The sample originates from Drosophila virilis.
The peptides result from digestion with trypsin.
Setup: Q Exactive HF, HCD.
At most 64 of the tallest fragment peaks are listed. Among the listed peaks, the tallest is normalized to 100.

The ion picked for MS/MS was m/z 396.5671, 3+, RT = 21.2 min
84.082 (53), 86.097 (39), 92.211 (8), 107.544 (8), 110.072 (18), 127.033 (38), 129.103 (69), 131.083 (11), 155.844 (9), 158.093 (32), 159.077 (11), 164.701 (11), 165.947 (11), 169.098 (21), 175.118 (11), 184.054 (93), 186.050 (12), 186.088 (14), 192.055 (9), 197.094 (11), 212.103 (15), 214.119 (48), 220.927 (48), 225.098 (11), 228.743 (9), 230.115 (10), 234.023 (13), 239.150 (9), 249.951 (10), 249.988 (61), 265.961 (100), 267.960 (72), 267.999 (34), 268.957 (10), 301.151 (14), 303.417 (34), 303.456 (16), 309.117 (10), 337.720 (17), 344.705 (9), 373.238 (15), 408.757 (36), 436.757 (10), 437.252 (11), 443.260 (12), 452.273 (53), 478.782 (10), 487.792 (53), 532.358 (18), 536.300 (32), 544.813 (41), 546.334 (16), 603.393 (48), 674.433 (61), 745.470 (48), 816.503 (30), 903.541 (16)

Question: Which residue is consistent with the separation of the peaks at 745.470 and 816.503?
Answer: Peak-to-peak difference 71.033; matches alanine (A), residue mass 71.037.

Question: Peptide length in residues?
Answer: The peptide is 12 residues long.

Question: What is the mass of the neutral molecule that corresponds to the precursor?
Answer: The value is 1186.679 Da, the product of (m/z − 1.00728) and 3.

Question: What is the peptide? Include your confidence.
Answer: VNASAAAATKRK, very high

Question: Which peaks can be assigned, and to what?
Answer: 84.082: imm. K-NH3, 129.103: y1-H2O, 197.094: b2-NH3, 212.103: internal-ASA-H2O, 214.119: b2, 230.115: internal-ASA, 301.151: internal-ASAA, 337.720: y6²⁺, 373.238: y7²⁺, 408.757: y8²⁺, 452.273: y9²⁺, 478.782: y10-H2O²⁺, 487.792: y10²⁺, 532.358: y4, 536.300: y11-NH3²⁺, 544.813: y11²⁺, 603.393: y5, 674.433: y6, 745.470: y7, 816.503: y8, 903.541: y9

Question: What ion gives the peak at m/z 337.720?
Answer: That's y6²⁺ at m/z 337.720, in other words the last 6 residues (AATKRK), charge 2+.